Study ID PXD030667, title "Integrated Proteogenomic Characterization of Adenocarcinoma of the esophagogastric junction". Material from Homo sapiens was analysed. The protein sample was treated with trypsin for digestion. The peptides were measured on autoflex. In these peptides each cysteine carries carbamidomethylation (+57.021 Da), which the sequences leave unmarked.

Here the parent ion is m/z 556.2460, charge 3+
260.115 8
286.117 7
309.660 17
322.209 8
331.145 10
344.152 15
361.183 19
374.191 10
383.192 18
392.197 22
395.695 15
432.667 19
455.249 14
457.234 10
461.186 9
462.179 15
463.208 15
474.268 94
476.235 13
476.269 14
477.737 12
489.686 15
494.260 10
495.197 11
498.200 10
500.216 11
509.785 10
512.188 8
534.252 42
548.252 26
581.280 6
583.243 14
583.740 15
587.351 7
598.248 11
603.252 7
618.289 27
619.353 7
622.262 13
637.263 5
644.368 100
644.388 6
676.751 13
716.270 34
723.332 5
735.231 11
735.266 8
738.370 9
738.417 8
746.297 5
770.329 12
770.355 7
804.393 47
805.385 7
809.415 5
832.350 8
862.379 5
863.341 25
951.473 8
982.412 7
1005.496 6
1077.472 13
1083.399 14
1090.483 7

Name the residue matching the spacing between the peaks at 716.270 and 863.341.
The distance between the peaks is 147.071, which fits the residue mass of phenylalanine (F), 147.068.

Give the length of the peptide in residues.
14 residues long.

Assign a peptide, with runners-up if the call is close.
  KHGS[+79.9663]PEFCGILGER	firm

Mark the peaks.
| m/z | ion |
|---|---|
| 344.152 | y3-NH3 |
| 361.183 | y3 |
| 383.192 | b7-H3PO4++ |
| 392.197 | b4-H3PO4 |
| 457.234 | y4-NH3 |
| 463.208 | b8-H3PO4++ |
| 474.268 | y4 |
| 476.235 | y8++ |
| 512.188 | b8++ |
| 548.252 | b10-H3PO4++ |
| 587.351 | y5 |
| 618.289 | b6-H3PO4 |
| 644.368 | y6 |
| 716.270 | b6 |
| 804.393 | y7 |
| 863.341 | b7 |
| 951.473 | y8 |
| 982.412 | b9-H3PO4 |

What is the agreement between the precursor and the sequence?
The calculated m/z equals 556.2518; accordingly, the error equals -10.3 ppm.

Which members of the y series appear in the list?
y3, y4, y5, y6, y7 and y8.